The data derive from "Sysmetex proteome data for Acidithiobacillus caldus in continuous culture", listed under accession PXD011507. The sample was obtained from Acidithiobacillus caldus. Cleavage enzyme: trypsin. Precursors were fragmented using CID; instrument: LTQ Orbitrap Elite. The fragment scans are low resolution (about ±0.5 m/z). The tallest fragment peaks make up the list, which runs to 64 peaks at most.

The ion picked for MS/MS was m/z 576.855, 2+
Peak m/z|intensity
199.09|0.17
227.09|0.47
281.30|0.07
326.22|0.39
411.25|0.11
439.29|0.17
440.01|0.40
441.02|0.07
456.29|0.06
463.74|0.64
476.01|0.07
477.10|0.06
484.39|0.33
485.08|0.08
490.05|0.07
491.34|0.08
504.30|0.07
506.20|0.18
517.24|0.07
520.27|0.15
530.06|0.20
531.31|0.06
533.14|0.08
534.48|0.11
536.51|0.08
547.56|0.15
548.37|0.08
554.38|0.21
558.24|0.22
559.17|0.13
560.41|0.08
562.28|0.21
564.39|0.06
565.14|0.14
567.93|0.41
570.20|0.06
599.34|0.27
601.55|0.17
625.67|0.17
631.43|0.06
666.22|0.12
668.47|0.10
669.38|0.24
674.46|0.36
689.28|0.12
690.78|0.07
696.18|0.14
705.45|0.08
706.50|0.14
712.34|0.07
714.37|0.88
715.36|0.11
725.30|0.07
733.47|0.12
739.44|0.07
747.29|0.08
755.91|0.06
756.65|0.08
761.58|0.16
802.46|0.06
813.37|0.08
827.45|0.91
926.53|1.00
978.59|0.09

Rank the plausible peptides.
{"LLVLDDPLVR": "99%"}

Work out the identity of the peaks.
199.09: a(2), 227.09: b(2), 326.22: b(3), 411.25: a(4), 439.29: b(4), 463.74: y(8)^2, 484.39: y(4), 520.27: y(9)^2, 554.38: b(5), 567.93: precursor-H2O^2, 599.34: y(5), 669.38: b(6), 714.37: y(6), 715.36: y(6)+i, 827.45: y(7), 926.53: y(8), 978.59: b(9)

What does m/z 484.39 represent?
m/z 484.39 is due to y(4), that is, the last 4 residues (PLVR), charge 1+.